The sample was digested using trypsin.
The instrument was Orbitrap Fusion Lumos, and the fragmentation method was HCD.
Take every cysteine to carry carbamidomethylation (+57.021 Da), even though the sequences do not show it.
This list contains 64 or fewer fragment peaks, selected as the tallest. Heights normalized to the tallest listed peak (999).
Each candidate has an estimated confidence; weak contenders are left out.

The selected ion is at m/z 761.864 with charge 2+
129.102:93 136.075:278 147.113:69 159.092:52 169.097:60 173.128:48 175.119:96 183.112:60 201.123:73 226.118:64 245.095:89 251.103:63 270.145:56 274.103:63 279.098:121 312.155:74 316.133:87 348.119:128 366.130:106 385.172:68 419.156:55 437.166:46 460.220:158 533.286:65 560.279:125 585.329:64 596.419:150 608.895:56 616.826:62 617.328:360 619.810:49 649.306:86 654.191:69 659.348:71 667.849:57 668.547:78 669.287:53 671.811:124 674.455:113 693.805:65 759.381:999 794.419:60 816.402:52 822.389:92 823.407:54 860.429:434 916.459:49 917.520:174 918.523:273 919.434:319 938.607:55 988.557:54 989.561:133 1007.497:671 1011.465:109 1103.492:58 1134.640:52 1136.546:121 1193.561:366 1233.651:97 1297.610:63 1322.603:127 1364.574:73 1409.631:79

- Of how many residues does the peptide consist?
  13 residues long.

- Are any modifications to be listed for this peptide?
  Negative.

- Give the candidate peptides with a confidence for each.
  LSEGEFTPEMQVR - 99%

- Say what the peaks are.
  173.128 [a2]; 175.119 [y1]; 183.112 [b2-H2O]; 201.123 [b2]; 274.103 [int. SEG]; 312.155 [b3-H2O]; 533.286 [y4]; 759.381 [y6]; 860.429 [y7]; 1007.497 [y8]; 1136.546 [y9]; 1193.561 [y10]; 1322.603 [y11]; 1409.631 [y12]

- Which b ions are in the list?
  b2.